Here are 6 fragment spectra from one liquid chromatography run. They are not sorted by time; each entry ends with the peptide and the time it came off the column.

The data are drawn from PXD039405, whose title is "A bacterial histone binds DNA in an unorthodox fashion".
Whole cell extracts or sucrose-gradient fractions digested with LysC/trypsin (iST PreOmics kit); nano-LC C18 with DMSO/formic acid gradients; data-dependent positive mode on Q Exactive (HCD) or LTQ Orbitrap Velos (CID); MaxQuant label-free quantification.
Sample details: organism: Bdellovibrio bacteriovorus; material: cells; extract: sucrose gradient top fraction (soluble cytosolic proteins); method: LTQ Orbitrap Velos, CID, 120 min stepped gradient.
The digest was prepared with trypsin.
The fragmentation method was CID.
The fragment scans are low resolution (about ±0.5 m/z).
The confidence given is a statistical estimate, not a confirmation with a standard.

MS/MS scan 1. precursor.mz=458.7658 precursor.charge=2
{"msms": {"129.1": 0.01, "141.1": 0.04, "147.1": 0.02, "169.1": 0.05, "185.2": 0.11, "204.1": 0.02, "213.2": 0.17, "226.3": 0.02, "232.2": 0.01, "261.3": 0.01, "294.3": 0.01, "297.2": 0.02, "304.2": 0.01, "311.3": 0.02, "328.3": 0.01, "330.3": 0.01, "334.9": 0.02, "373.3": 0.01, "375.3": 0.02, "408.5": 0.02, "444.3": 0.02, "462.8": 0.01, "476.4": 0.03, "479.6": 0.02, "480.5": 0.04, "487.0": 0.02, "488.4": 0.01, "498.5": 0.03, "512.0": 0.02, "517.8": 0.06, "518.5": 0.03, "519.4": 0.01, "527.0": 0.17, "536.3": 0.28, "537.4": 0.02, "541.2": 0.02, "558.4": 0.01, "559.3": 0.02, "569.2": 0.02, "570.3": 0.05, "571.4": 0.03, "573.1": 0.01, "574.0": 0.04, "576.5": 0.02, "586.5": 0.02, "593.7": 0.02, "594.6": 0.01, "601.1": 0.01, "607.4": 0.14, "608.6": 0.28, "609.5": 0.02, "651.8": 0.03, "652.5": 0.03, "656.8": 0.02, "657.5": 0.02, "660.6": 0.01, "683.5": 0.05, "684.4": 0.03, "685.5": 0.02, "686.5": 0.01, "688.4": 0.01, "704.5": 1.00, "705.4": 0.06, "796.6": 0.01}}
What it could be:
#1 IVPAGAFNK, probability 99%
Annotated peaks: 536.3: y5; 607.4: y6; 704.5: y7; 213.2: b2; 185.2: a2; 537.4: y5 iso1; 705.4: y7 iso1
Retention time: 56.5 min

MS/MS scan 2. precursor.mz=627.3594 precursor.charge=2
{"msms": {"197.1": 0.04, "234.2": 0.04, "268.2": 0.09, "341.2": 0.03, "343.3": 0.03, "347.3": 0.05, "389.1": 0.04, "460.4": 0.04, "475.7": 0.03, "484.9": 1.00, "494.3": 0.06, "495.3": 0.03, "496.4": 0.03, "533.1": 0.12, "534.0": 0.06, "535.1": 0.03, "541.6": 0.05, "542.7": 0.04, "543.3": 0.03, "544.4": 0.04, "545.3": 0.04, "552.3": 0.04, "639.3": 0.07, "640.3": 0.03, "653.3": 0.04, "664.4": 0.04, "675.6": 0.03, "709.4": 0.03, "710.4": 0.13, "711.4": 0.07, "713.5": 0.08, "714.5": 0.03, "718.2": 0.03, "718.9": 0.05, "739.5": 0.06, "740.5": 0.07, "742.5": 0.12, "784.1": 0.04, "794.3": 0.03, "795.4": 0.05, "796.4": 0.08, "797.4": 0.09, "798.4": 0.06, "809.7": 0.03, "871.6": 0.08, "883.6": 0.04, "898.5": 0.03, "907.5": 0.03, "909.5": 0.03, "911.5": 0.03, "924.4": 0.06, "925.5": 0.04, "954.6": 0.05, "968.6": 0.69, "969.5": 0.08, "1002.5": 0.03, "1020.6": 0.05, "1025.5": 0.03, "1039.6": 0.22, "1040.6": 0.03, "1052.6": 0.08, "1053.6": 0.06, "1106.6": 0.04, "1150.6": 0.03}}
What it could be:
#1 LTAPENPALLSK, probability 99%
Annotated peaks: 234.2: y2; 347.3: y3; 460.4: y4; 742.5: y7; 871.6: y8; 968.6: y9; 484.9: y9++; 1039.6: y10; 907.5: b9; 1020.6: b10; 197.1: b2-H2O; 268.2: b3-H2O; 494.3: b5-H2O; 969.5: y9 iso1; 1040.6: y10 iso1
Retention time: 83.3 min

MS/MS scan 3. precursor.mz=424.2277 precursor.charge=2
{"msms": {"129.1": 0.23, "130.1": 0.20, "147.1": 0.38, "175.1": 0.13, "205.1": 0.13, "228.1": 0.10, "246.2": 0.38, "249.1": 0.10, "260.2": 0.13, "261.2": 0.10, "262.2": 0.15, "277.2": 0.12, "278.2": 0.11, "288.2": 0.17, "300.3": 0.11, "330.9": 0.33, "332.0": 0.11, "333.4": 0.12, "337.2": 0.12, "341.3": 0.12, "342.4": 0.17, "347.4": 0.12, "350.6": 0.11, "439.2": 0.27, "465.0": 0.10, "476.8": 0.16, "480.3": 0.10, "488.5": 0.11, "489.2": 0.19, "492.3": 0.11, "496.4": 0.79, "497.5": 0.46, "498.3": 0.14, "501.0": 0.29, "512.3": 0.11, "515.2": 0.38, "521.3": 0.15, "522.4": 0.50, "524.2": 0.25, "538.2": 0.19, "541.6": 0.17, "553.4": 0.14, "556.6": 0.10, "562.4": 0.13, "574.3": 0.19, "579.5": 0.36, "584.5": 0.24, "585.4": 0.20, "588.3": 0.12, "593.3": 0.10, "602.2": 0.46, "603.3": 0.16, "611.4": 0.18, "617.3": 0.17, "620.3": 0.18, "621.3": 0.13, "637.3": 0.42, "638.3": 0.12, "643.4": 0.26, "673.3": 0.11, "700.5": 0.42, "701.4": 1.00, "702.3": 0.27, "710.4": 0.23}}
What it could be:
#1 M(+15.99)GFHIVK, probability 99%
Annotated peaks: 147.1: y1; 246.2: y2; 496.4: y4; 643.4: y5; 700.5: y6; 205.1: b2; 489.2: b4; 602.2: b5; 701.4: b6; 129.1: y1-H2O; 603.3: b5 iso1; 702.3: b6 iso1
Retention time: 41.6 min

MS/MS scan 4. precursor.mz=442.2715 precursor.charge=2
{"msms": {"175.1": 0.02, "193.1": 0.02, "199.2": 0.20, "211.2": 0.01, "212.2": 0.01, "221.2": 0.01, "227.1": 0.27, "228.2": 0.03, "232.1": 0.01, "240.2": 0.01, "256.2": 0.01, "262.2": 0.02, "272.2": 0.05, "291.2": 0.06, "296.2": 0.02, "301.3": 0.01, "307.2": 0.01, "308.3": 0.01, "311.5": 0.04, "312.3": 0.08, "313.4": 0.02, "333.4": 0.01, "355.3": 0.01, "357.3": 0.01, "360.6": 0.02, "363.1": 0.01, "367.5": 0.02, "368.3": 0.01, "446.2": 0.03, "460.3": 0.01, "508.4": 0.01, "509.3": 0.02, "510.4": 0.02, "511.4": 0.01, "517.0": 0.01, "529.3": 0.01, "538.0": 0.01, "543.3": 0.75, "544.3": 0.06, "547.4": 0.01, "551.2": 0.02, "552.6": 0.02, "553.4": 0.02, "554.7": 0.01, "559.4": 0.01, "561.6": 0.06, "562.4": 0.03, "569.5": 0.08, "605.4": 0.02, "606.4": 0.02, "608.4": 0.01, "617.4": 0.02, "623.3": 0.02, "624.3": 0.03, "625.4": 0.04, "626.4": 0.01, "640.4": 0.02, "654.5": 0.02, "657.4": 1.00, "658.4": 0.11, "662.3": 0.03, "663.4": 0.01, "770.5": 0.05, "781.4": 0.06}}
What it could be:
#1 ILNPLASR, probability 99%
Annotated peaks: 446.2: y4; 543.3: y5; 272.2: y5++; 657.4: y6; 770.5: y7; 227.1: b2; 199.2: a2; 544.3: y5 iso1; 658.4: y6 iso1
Retention time: 79.2 min

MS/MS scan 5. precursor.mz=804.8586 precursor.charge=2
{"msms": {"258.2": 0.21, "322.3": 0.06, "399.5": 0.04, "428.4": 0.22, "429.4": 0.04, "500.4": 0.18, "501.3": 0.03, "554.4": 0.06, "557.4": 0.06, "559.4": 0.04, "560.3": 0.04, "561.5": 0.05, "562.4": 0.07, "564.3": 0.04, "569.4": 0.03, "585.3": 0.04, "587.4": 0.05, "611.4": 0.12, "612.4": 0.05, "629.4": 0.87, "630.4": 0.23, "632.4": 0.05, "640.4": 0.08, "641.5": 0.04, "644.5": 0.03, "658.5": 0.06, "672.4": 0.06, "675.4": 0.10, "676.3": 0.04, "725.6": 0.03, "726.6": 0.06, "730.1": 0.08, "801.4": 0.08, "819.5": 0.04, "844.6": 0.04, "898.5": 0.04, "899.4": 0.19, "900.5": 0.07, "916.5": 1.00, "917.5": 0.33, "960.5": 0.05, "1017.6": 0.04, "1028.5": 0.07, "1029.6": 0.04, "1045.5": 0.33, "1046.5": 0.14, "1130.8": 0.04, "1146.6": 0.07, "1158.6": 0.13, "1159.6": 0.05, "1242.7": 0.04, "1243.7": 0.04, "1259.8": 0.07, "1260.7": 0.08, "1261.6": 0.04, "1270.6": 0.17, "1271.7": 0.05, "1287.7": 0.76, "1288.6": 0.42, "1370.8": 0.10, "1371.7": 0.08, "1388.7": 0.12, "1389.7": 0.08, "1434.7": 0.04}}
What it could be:
#1 RQNWSEDEIEM(+15.99)R, probability 99%
Annotated peaks: 322.3: y2; 564.3: y4; 585.3: b4; 672.4: b5; 801.4: b6; 916.5: b7; 1045.5: b8; 1158.6: b9; 1287.7: b10; 675.4: y5-H2O; 898.5: b7-H2O; 899.4: b7-NH3; 1028.5: b8-NH3; 1270.6: b10-NH3; 557.4: a4; 900.5: b7-NH3 iso1; 917.5: b7 iso1; 1029.6: b8-NH3 iso1; 1046.5: b8 iso1; 1159.6: b9 iso1; 1271.7: b10-NH3 iso1; 1288.6: b10 iso1
Retention time: 58.4 min

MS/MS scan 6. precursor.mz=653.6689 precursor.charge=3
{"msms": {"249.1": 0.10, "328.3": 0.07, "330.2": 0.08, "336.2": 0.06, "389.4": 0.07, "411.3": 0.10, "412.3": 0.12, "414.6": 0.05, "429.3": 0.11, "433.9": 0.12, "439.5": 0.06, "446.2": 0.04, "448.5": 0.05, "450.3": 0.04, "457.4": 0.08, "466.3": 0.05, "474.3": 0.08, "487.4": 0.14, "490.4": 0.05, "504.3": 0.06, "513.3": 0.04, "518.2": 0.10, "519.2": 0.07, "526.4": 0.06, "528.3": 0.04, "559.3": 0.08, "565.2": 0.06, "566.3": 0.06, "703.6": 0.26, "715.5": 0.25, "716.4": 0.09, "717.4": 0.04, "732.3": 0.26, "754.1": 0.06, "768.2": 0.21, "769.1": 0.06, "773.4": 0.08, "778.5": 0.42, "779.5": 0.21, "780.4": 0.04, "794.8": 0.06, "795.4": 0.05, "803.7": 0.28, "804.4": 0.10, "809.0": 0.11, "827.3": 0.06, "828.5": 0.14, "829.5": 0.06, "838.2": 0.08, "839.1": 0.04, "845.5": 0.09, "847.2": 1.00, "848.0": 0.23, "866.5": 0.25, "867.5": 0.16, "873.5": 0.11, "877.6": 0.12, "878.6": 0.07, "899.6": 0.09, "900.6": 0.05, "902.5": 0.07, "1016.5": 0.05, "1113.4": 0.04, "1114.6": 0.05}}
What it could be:
#1 EHSAEYQSQALIDLARK, probability 99%
Annotated peaks: 487.4: y4; 715.5: y6; 828.5: y7; 899.6: y8; 450.3: y8++; 703.6: y12++; 768.2: y13++; 803.7: y14++; 847.2: y15++; 845.5: b7; 566.3: b10++; 838.2: y15-H2O++; 249.1: b2-H2O; 336.2: b3-H2O; 827.3: b7-H2O; 716.4: y6 iso1; 829.5: y7 iso1; 900.6: y8 iso1
Retention time: 82.7 min